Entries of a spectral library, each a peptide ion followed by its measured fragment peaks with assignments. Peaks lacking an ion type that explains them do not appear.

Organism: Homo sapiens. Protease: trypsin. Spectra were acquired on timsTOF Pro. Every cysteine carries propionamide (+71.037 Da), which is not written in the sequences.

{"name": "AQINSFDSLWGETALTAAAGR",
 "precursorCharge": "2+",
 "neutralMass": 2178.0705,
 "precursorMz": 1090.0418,
 "peaks": [[303.179, 27, "y3"], [349.151, 10, "internal-NSF"], [374.216, 61, "y4"], [427.234, 22, "b4"], [445.253, 64, "y5"], [496.249, 11, "b5-H2O"], [497.230, 19, "b5-NH3"], [514.268, 27, "b5"], [546.301, 100, "y6"], [643.316, 11, "b6-H2O"], [659.382, 59, "y7"], [661.331, 21, "b6"], [730.419, 17, "y8"], [776.362, 27, "b7"], [831.469, 47, "y9"], [846.358, 10, "b8-NH3"], [863.390, 23, "b8"], [958.465, 27, "b9-H2O"], [959.459, 30, "b9-NH3"], [960.508, 10, "y10"], [976.473, 51, "b9"], [1017.531, 97, "y11"], [1081.035, 32, "precursor-H2O²⁺"], [1081.538, 73, "precursor-NH3²⁺"], [1162.549, 29, "b10"], [1163.556, 36, "b10 M+1"], [1203.609, 85, "y12"]]}
Match confidence: 99%

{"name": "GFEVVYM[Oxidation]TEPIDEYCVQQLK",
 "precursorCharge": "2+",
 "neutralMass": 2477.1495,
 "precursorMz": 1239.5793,
 "peaks": [[334.142, 33, "b3"], [388.261, 45, "y3"], [433.210, 83, "b4"], [504.284, 24, "a5"], [516.314, 95, "y4"], [532.279, 75, "b5"], [541.196, 12, "internal-YM[Oxidation]TE"], [615.383, 33, "y5"], [695.338, 84, "b6"], [789.429, 46, "y6"], [824.355, 13, "b7-H2O"], [842.372, 78, "b7"], [892.402, 14, "y14²⁺"], [943.423, 73, "b8"], [952.491, 14, "y7"], [973.959, 19, "y15²⁺"], [1044.468, 11, "a9"], [1054.456, 58, "b9-H2O"], [1072.460, 82, "b9"], [1073.010, 27, "y17²⁺"], [1230.573, 58, "precursor-H2O²⁺"], [1406.686, 100, "y11"], [1407.698, 100, "y11 M+1"], [1535.732, 22, "y12"]]}
Match confidence: 99%

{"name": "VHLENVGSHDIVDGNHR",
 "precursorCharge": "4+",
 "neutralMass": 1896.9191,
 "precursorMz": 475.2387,
 "peaks": [[251.154, 23, "internal-HL"], [312.182, 42, "y2"], [350.218, 16, "b3"], [426.221, 20, "y3"], [483.245, 63, "y4"], [535.754, 19, "b10-H2O²⁺"], [544.756, 24, "b10²⁺"], [545.256, 30, "b10²⁺ M+1"], [593.307, 53, "b5"], [598.272, 100, "y5"], [603.787, 27, "y11²⁺"], [653.315, 15, "y12²⁺"], [680.308, 18, "y6-NH3"], [697.342, 74, "y6"], [710.345, 24, "y13²⁺"], [810.424, 32, "y7"], [908.431, 17, "y8-NH3"], [925.450, 64, "y8"]]}
Match confidence: 99%

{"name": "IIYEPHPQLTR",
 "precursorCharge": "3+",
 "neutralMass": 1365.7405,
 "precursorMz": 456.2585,
 "peaks": [[215.140, 2, "internal-LT"], [376.217, 6, "y6²⁺"], [389.248, 3, "y3"], [424.744, 8, "y7²⁺"], [517.307, 3, "y4"], [597.335, 4, "y5-NH3"], [614.362, 100, "y5"], [751.416, 14, "y6"], [831.453, 5, "y7-NH3"], [848.470, 36, "y7"], [977.517, 4, "y8"]]}
Match confidence: 99%